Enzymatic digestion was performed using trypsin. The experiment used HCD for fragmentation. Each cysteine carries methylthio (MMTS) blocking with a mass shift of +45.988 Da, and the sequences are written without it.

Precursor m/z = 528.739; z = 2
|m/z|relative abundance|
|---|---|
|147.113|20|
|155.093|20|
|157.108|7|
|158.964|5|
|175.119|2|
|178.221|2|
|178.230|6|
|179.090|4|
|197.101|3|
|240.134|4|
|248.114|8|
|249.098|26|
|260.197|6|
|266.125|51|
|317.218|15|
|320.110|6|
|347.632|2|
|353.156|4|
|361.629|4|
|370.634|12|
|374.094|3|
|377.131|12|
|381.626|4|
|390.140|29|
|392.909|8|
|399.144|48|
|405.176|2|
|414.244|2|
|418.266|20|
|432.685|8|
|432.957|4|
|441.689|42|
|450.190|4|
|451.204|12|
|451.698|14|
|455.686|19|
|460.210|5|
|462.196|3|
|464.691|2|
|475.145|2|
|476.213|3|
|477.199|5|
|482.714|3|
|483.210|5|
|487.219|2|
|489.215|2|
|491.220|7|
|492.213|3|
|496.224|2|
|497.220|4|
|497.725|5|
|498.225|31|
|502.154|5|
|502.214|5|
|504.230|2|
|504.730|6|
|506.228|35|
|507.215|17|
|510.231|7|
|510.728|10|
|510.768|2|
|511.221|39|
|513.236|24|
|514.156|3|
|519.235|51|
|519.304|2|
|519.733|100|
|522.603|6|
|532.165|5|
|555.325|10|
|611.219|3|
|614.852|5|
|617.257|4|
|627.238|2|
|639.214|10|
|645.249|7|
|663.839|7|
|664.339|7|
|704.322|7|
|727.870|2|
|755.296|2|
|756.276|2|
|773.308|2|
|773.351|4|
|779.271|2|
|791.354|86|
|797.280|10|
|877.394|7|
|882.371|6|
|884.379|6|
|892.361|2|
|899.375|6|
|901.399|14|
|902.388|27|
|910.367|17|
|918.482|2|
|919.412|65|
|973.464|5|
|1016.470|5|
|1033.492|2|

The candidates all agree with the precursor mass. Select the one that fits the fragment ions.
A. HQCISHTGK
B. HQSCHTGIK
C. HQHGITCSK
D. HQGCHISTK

Answer B: HQSCHTGIK. b and y ions matched in the spectrum: 7 for A, 19 for B, 7 for C and 7 for D.

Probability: 99%
Assignments:
519.733  prec-H2O++
791.354  y(7)+
919.412  y(8)+
266.125  b(2)+
399.144  b(7)++
390.140  b(7)-H2O++
902.388  y(8)-NH3+
249.098  b(2)-NH3+
147.113  y(1)+
418.266  y(4)+
455.686  b(8)++
910.367  b(8)+
317.218  y(3)+
901.399  y(8)-H2O+
451.698  y(8)-NH3++
370.634  b(6)++
451.204  y(8)-H2O++
797.280  b(7)+
555.325  y(5)+
639.214  b(5)+
248.114  b(2)-H2O+
704.322  y(6)+
320.110  b(5)++
260.197  y(2)+
882.371  a(8)+
502.154  b(4)+
460.210  y(8)++
353.156  b(3)+
361.629  b(6)-H2O++
374.094  SCH internal
611.219  a(5)+
779.271  b(7)-H2O+
475.145  SCHT internal
892.361  b(8)-H2O+